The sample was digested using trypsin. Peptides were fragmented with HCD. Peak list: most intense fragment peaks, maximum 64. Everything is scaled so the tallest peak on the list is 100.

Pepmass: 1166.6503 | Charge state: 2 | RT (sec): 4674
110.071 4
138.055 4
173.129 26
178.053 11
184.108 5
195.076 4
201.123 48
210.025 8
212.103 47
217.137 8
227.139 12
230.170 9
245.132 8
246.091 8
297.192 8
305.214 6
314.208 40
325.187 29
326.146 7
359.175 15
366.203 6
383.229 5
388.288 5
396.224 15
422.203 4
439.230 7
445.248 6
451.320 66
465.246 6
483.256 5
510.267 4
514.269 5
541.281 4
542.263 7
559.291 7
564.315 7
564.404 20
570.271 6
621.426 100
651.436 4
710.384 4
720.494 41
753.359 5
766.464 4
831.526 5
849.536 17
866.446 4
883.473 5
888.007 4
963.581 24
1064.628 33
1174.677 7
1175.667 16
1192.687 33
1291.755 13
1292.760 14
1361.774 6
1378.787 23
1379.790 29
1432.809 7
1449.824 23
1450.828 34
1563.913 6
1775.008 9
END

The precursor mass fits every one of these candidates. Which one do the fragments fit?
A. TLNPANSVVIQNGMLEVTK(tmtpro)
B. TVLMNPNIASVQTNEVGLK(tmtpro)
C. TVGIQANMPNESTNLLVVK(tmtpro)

B, that is, TVLMNPNIASVQTNEVGLK(tmtpro).

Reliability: 99%
Fragment annotation: 173.129 a2, 184.108 internal NP-CO, 201.123 b2, 212.103 internal NP, 217.137 internal LM-CO, 245.132 internal LM, 246.091 internal MN, 305.214 intact tag, 314.208 b3, 325.187 internal PNI, 326.146 internal NPN, 359.175 internal LMN, 396.224 internal PNIA, 439.230 internal NPNI, 445.248 b4, 451.320 y1, 483.256 internal PNIAS, 541.281 b5-H2O, 542.263 b5-NH3, 559.291 b5, 564.404 y2, 621.426 y3, 720.494 y4, 753.359 b7-NH3, 831.526 y5-H2O, 849.536 y5, 866.446 b8-NH3, 883.473 b8, 963.581 y6, 1064.628 y7, 1174.677 y8-H2O, 1175.667 y8-NH3, 1192.687 y8, 1291.755 y9, 1292.760 y9 iso1, 1378.787 y10, 1379.790 y10 iso1, 1432.809 y11-NH3, 1449.824 y11, 1450.828 y11 iso1